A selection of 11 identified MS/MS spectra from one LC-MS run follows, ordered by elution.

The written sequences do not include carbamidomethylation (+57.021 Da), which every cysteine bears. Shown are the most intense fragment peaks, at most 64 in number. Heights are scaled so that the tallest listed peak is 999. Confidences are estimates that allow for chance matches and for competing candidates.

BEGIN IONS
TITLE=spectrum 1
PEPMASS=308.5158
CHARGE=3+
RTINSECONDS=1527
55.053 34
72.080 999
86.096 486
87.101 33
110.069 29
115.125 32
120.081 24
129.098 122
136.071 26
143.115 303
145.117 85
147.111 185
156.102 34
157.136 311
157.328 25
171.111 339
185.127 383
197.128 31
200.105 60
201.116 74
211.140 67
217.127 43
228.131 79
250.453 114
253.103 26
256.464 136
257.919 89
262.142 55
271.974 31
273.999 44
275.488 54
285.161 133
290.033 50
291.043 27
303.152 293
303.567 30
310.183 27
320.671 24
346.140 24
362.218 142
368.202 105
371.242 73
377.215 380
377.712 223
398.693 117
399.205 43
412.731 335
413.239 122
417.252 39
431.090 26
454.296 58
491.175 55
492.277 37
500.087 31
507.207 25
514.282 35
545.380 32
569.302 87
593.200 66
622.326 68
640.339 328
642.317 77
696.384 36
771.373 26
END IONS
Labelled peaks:
V immonium	72.080
L/I immonium	86.096
L/I immonium isotope	87.101
H immonium	110.069
a2	143.115
y1	147.111
b2	171.111
AL internal	185.127
y3^2	200.105
y2	262.142
y5^2	285.161
y6^2	320.671
y7^2	377.215
y3	399.205
y8^2	412.731
y5	569.302
y6-18	622.326
y6	640.339
Putative peptide: VALAGLHDK, confident, 99%

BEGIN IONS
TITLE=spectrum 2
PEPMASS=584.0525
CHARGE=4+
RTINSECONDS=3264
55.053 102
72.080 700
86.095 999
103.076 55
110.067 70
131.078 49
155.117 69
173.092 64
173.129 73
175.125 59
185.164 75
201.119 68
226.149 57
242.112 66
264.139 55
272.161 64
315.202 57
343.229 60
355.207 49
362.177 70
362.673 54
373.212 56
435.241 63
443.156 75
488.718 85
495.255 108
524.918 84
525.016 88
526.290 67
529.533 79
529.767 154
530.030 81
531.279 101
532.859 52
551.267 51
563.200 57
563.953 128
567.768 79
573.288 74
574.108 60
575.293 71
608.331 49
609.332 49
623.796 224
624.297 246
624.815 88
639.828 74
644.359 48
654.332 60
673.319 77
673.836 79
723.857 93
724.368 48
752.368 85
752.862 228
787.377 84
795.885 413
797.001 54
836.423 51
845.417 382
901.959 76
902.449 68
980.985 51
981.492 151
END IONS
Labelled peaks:
V immonium	72.080
L/I immonium	86.095
TA internal	173.092
a2	173.129
SAI internal	272.161
y5^2	362.177
b4	373.212
b6	531.279
y15^3	563.953
y4	608.331
y10^2	623.796
y10^2 isotope	624.297
b7	644.359
y18^3	654.332
y12^2	723.857
y13^2	752.368
y14-17^2	787.377
y14^2	795.885
y15-18^2	836.423
y15^2	845.417
y16^2	901.959
y18^2	980.985
Putative peptide: LSTASAIVSGTVLGTHDDNRYR, fairly confident, 90%

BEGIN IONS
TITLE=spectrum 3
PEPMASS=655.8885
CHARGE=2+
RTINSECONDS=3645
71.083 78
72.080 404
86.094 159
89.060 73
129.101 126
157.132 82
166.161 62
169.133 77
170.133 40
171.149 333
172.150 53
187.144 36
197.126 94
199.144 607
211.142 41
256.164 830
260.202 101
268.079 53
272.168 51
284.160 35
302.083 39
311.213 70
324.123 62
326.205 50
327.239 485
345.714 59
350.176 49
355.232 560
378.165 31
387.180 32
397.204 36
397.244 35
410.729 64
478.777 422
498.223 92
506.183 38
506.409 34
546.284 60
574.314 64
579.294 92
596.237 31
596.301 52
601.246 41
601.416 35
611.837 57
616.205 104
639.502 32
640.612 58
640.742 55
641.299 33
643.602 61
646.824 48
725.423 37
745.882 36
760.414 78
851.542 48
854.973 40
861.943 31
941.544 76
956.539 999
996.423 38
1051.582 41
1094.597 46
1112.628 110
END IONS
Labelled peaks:
V immonium	72.080
L/I immonium	86.094
y1-18	129.101
VP-28 internal	169.133
a2	171.149
a2 isotope	172.150
VP internal	197.126
b2	199.144
b3	256.164
y2	260.202
a4	327.239
b4	355.232
VPVT internal	397.244
y9^2	478.777
y5	546.284
y7	760.414
y9	956.539
b11	1051.582
y11	1112.628
Putative peptide: VVGVPVTLNGDLK, confident, 99%

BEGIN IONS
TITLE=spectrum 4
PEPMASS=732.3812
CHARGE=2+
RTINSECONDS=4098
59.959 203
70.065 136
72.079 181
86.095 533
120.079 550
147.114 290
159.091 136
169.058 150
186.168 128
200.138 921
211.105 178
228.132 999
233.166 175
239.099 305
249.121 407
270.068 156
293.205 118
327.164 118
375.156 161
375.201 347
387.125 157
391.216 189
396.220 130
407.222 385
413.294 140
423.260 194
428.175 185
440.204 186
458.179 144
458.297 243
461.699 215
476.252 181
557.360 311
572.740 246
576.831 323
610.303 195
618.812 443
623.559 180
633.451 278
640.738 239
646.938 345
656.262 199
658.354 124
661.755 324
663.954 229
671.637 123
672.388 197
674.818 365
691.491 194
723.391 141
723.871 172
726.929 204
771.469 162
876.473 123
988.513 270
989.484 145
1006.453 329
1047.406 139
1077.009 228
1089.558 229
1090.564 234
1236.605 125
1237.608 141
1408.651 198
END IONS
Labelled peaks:
P immonium	70.065
V immonium	72.079
L/I immonium	86.095
F immonium	120.079
y1	147.114
a2	200.138
b2-17	211.105
b2	228.132
FT internal	249.121
b3	375.201
y4	458.297
b4	476.252
y5	557.360
y11-17^2	610.303
y11^2	618.812
y6	672.388
p-17^2	723.871
y7	771.469
y9	988.513
b9	1006.453
y10	1089.558
y10 isotope	1090.564
y11	1236.605
y11 isotope	1237.608
Putative peptide: NLFTGCVDVPLTK, confident, 99%

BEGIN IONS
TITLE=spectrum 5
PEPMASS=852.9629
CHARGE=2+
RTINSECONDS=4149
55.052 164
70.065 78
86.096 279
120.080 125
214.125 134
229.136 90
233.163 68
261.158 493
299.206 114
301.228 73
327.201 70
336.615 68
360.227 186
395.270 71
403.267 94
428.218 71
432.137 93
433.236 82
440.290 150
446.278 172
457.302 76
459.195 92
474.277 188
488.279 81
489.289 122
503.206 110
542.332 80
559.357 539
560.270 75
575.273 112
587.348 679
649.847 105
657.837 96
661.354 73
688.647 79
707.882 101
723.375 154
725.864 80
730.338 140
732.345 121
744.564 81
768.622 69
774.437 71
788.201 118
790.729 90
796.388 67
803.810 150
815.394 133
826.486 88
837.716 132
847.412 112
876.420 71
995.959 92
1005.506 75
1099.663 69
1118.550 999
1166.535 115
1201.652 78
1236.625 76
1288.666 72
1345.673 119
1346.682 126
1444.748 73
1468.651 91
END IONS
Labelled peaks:
P immonium	70.065
L/I immonium	86.096
F immonium	120.080
a2	233.163
b2	261.158
VGGI internal	327.201
b3	360.227
a5	446.278
b5	474.277
a6	559.357
b6	587.348
y10	1118.550
b12	1201.652
y12	1288.666
y13	1345.673
y13 isotope	1346.682
y14	1444.748
Putative peptide: IFVGGIPSTVTEDELK, fairly confident, 90%

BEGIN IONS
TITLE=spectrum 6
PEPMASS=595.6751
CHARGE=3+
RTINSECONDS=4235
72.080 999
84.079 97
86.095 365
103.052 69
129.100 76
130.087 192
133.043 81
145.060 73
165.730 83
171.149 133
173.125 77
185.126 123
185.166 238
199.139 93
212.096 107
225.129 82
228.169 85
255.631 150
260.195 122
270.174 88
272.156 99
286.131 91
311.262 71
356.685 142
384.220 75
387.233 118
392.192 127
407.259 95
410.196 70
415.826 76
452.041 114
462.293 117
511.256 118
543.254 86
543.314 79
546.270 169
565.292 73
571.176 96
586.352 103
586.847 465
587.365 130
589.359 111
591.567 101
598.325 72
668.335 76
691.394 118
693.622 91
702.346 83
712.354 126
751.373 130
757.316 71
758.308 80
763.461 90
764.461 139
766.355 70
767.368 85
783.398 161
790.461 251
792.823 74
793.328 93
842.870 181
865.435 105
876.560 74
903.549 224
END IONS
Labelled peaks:
V immonium	72.080
K-17 immonium	84.079
L/I immonium	86.095
y1-17	130.087
y4	462.293
b5	598.325
y6	691.394
b6	712.354
b7	783.398
y7	790.461
b8-17	865.435
y8	903.549
Putative peptide: LQELNNAVLVQTLTTK, fairly confident, 90%

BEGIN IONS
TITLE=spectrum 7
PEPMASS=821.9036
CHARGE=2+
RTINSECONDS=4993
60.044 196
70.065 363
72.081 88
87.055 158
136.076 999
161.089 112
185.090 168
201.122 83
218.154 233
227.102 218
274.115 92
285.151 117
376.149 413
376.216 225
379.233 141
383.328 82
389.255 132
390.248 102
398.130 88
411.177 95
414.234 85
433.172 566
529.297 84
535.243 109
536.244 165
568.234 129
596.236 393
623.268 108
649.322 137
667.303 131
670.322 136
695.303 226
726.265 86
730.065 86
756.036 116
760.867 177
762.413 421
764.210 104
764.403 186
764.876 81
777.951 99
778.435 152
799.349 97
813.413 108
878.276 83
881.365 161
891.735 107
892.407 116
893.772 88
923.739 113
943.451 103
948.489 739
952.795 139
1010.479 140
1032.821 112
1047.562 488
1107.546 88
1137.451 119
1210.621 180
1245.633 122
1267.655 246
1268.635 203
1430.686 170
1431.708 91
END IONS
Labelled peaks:
S immonium	60.044
P immonium	70.065
V immonium	72.081
Y immonium	136.076
a2	185.090
y2-17	201.122
y2	218.154
b3	376.149
y4	376.216
b4	433.172
y5	536.244
a5	568.234
b5	596.236
y6	649.322
a6	667.303
b6	695.303
y7	762.413
y8	948.489
y9	1047.562
b9	1107.546
y10	1210.621
y11	1267.655
y12	1430.686
Putative peptide: DPYGYVWLICSAAK, confident, 99%

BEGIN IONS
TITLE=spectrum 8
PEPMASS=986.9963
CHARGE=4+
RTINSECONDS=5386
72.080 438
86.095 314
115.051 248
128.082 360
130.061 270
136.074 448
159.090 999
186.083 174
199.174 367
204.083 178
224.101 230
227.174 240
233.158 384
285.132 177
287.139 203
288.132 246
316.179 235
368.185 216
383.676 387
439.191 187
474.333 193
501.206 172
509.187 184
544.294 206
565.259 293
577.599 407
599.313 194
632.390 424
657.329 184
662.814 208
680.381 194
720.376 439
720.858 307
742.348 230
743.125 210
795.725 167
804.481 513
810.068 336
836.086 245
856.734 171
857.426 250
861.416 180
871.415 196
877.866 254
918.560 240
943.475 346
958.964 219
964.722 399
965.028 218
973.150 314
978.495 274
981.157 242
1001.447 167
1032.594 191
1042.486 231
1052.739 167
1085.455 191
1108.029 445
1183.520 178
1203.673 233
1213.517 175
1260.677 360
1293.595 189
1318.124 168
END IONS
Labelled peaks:
V immonium	72.080
L/I immonium	86.095
Y immonium	136.074
W immonium	159.090
b2	227.174
y4	474.333
y6	632.390
y14^2	680.381
b14^2	720.376
y8	804.481
b10	978.495
y10	1032.594
b21^2	1108.029
y12	1203.673
y13	1260.677
b24^2	1293.595
Putative peptide: ILVAGSHADNLGYQCGGWTITWQGVGGNDITAGTTILK, fairly confident, 90%

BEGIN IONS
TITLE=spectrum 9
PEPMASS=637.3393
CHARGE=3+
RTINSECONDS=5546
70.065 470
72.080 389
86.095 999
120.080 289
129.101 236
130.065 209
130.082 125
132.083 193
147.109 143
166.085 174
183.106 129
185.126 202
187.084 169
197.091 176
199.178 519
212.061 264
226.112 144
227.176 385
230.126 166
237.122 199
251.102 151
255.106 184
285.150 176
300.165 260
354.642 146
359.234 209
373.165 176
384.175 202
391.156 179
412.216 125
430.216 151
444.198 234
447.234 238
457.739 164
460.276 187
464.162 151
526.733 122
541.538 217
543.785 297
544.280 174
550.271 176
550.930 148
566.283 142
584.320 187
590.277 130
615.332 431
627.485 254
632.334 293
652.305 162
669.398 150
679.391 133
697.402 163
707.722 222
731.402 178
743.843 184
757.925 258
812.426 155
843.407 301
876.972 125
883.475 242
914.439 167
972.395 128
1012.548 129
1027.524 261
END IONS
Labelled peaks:
P immonium	70.065
V immonium	72.080
L/I immonium	86.095
y1-18	129.101
a2	199.178
b2	227.176
y3-17	430.216
y3	447.234
y5	615.332
b6-18	679.391
b6	697.402
y7	843.407
b7	883.475
y8	914.439
y9	1027.524
Putative peptide: ILVNAWWLANNPANWK, fairly confident, 90%

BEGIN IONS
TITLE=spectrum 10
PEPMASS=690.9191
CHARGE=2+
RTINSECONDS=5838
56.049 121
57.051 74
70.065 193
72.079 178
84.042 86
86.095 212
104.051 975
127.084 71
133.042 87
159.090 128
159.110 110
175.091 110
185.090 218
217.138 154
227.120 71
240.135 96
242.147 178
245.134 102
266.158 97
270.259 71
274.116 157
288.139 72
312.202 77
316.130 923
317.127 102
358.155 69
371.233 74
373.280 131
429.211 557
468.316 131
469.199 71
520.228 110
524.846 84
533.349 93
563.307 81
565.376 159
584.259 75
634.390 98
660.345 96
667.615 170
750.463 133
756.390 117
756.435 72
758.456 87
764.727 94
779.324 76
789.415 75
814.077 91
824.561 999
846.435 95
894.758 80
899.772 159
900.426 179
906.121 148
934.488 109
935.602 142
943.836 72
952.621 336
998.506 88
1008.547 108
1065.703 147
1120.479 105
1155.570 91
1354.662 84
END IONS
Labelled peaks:
P immonium	70.065
Q-17 immonium	84.042
L/I immonium	86.095
M immonium	104.051
b2	185.090
LQ internal	242.147
a3	288.139
b3	316.130
y3	373.280
b4	429.211
QIIL internal	468.316
y9-17^2	524.846
y9^2	533.349
y11^2	634.390
y7	824.561
y8-17	935.602
y8	952.621
b9	1008.547
y9	1065.703
Putative peptide: (+42.01)-AAMLQPQIILLK, confident, 99%

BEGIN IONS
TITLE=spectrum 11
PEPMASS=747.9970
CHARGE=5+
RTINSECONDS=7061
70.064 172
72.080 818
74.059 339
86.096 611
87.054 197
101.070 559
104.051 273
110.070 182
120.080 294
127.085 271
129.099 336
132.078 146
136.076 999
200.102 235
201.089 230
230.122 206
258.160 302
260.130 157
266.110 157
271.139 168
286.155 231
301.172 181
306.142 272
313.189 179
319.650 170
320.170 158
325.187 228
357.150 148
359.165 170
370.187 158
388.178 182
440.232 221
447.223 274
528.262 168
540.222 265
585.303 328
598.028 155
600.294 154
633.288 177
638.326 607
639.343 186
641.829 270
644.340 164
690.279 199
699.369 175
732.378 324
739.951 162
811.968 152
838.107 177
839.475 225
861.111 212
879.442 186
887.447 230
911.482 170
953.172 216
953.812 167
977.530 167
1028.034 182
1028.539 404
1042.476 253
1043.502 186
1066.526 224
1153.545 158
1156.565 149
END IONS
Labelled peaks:
P immonium	70.064
V immonium	72.080
y1^2	74.059
L/I immonium	86.096
N immonium	87.054
Q immonium	101.070
M immonium	104.051
H immonium	110.070
F immonium	120.080
Y immonium	136.076
AQ internal	200.102
a2	258.160
y5^2	271.139
b2	286.155
LAQ internal	313.189
QNN internal	357.150
y7^2	370.187
AEVF internal	447.223
b5	585.303
y6	638.326
b6	732.378
y16^2	839.475
y24^3	861.111
b7	879.442
y26^3	953.172
y18^2	977.530
y19^2	1028.034
y19^2 isotope	1028.539
y11	1153.545
Putative peptide: VWAEVFFYLAQNNVTFEGILLKPSMVTPGAEHK, fairly confident, 90%

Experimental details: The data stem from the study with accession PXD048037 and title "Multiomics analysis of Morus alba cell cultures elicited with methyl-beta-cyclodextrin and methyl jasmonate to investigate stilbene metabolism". Material from Morus alba was analysed. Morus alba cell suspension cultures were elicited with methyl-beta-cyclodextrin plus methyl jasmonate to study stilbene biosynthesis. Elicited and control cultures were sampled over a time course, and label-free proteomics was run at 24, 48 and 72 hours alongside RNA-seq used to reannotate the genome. The sample: material: suspension culture cells; extract: total protein, phenol extraction, tryptic digest; time: 72 h. enzyme=trypsin. Fragmentation by CID; spectra measured on 6550 iFunnel Q-TOF LC/MS.